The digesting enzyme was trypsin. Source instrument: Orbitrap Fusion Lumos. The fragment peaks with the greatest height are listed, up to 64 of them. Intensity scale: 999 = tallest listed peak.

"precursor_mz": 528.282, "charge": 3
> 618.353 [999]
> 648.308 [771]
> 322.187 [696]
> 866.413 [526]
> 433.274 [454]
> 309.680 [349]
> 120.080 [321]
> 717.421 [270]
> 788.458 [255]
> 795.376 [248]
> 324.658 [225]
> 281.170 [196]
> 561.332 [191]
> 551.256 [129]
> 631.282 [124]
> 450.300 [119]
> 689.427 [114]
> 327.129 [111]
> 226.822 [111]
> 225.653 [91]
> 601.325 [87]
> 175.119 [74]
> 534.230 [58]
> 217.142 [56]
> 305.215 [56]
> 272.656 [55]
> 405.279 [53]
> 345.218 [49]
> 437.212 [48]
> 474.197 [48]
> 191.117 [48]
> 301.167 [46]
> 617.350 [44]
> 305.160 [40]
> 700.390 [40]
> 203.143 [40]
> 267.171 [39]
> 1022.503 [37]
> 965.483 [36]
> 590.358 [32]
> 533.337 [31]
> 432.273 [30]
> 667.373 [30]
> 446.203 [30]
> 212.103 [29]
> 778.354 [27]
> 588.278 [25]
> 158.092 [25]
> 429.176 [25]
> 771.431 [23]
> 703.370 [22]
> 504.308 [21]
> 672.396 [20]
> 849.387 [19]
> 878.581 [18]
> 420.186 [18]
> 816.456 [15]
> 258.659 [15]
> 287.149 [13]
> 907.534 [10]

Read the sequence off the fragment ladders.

Precursor m/z = 528.282, charge = 3+, neutral mass = 1581.824 Da.

In the y series, reading runs from the C-terminus and begins at water plus a proton (19.018):
y1 175.119: +156.101 = R
y2 322.187: +147.068 = F
y3 437.212: +115.025 = D
y4 551.256: +114.044 = N
y5 648.308: +97.052 = P
y6 795.376: +147.068 = F
y7 866.413: +71.037 = A
y8 965.483: +99.070 = V
y9 1022.503: +57.020 = G
Difference between MH+ and the last y ion: 560.33 = a mass that would fit Q + Q, after taking off the terminal +304.21

The b ions, taken from the N-terminus, build up from a proton (1.007):
b1 433.274: +432.267 = Q with the terminal +304.21
b2 561.332: +128.058 = Q
b3 618.353: +57.021 = G
b4 717.421: +99.068 = V
b5 788.458: +71.037 = A

The assignment is (tmtpro)-QQGVAFPNDFR, and calculation gives its mass as 1581.822 Da.

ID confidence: confident
Fragment ions:
mz,ion
120.080,imm F
158.092,y1-NH3
175.119,y1
212.103,internal PN
305.160,y2-NH3
305.215,tag ion
322.187,y2
324.658,y5²⁺
327.129,internal PND
405.279,a1
420.186,y3-NH3
433.274,b1
437.212,y3
474.197,internal FPND
533.337,a2
534.230,y4-NH3
551.256,y4
561.332,b2
590.358,a3
601.325,b3-NH3
618.353,b3
631.282,y5-NH3
648.308,y5
689.427,a4
700.390,b4-NH3
717.421,b4
771.431,b5-NH3
778.354,y6-NH3
788.458,b5
795.376,y6
849.387,y7-NH3
866.413,y7
965.483,y8
1022.503,y9